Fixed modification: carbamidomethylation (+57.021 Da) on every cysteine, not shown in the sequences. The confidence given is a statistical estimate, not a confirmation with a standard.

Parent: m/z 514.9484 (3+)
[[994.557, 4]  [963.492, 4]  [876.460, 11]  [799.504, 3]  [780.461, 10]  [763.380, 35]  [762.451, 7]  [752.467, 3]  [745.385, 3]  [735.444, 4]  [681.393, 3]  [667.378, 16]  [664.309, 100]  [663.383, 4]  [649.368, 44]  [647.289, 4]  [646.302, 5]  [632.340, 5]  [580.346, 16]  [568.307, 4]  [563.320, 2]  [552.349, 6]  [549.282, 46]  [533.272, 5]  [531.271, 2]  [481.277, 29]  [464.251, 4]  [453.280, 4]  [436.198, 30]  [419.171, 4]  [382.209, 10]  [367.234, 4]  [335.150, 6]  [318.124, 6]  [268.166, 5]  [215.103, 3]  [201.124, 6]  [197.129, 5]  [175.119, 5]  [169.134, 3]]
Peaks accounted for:
169.134: a2
175.119: y1
197.129: b2
201.124: internal-SL
215.103: internal-VD
268.166: internal-PVA
318.124: y2-NH3
335.150: y2
367.234: b4
382.209: internal-PVAN
419.171: y3-NH3
436.198: y3
453.280: a5
464.251: b5-NH3
481.277: b5
531.271: y4-H2O
549.282: y4
552.349: a6
563.320: b6-NH3
568.307: internal-PVANVS
580.346: b6
646.302: y5-H2O
647.289: y5-NH3
649.368: b7-H2O
664.309: y5
667.378: b7
752.467: a8
762.451: b8-H2O
763.380: y6
780.461: b8
876.460: y7
963.492: y8
994.557: b10
Top candidate: VPVANVSLVDLTCR
Conf.: very strong
Modified residues: only the fixed ones
Formula: C66H115N19O21S
Monoisotopic mass: 1541.8236 Da
Intensity explained: 94%
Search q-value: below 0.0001
Residues the ladder does not order: V1-P2, V3-A4

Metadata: Sample details: organism: Cuerna striata; material: spermatostyles (pooled from several males); extract: SDS-PAGE gel slice, in-gel tryptic digest; fraction: gel slice 3. Protein cleavage by trypsin. The instrument in this experiment was Orbitrap Fusion Lumos.